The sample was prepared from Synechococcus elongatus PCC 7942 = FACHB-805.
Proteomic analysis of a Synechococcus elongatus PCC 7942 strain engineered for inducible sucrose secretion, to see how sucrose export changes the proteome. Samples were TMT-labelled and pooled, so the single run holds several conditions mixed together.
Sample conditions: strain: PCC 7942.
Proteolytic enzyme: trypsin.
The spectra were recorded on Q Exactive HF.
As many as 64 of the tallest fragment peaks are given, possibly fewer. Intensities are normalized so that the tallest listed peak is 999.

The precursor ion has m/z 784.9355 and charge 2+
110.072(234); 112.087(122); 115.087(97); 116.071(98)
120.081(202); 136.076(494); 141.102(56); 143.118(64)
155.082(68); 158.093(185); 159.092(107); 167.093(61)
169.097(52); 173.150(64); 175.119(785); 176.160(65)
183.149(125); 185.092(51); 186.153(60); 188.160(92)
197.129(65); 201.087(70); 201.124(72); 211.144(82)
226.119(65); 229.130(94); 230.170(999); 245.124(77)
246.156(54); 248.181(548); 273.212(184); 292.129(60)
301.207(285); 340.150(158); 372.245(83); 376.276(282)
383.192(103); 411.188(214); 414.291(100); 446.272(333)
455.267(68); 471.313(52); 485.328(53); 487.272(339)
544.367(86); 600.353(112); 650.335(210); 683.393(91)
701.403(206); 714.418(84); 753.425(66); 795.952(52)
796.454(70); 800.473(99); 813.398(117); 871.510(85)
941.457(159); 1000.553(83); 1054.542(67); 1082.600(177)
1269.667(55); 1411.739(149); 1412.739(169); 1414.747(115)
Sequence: [TMT6plex]-AADYYQLLGVAR [almost certain]
Formula: C69[13C]4H114N17[15N]O20
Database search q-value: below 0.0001
Taxon: Synechococcus sp.
Residues the ladder does not order: L8-V10
Peak identities: 112.087 immonium R-NH3 | 136.076 immonium Y | 158.093 y1-NH3 | 175.119 y1 | 229.130 y2-NH3 | 230.170 cleaved tag | 246.156 y2 | 273.212 a1 | 301.207 b1 | 372.245 b2 | 487.272 b3 | 650.335 b4 | 813.398 b5 | 941.457 b6 | 1054.542 b7 | 1082.600 y9